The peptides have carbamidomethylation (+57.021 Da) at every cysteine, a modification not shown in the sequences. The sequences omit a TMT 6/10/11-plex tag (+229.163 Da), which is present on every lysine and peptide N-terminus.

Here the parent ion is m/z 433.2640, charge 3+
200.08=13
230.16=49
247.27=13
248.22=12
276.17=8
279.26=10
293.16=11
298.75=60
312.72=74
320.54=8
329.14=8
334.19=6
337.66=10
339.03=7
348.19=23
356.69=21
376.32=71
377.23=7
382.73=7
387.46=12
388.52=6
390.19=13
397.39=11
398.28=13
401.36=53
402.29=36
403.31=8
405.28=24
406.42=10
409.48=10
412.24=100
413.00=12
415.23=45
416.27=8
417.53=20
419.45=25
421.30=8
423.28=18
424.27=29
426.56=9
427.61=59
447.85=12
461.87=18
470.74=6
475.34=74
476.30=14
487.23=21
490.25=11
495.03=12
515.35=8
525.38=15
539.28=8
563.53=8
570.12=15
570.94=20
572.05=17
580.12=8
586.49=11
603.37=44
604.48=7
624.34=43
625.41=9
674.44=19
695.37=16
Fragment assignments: 376.32 is y1 +K | 475.34 is y2 +V | 603.37 is y3 +Q | 674.44 is y4 +A | 337.66 is y4^2 | 416.27 is b1 +W | 487.23 is b2 +A | 624.34 is b3 +H | 312.72 is b3^2 | 695.37 is b4 +A | 348.19 is b4^2 | 412.24 is b5^2 +Q | 461.87 is b6^2 +V | 427.61 is parent-H2O^3 | 377.23 is y1 M+1 | 476.30 is y2 M+1 | 604.48 is y3 M+1 | 625.41 is b3 M+1
Peptide candidates: {"WAHAQVK": "high, 99%"}
Formula: C55[13C]8H98N14[15N]2O13
Calculated monoisotopic mass: 1296.7708 Da
Error: -0.5 ppm
Explained intensity: 45%
Bond coverage: 6 of 6
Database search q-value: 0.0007
Taxon: Homo sapiens
Measured neutral mass: 1296.770 Da

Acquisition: This one is from Homo sapiens. The sample: fraction: 18. The protease here was trypsin. The mass spectrometer used was Orbitrap Fusion Lumos, with CID as the fragmentation method. Fragment tolerance: 0.5 m/z.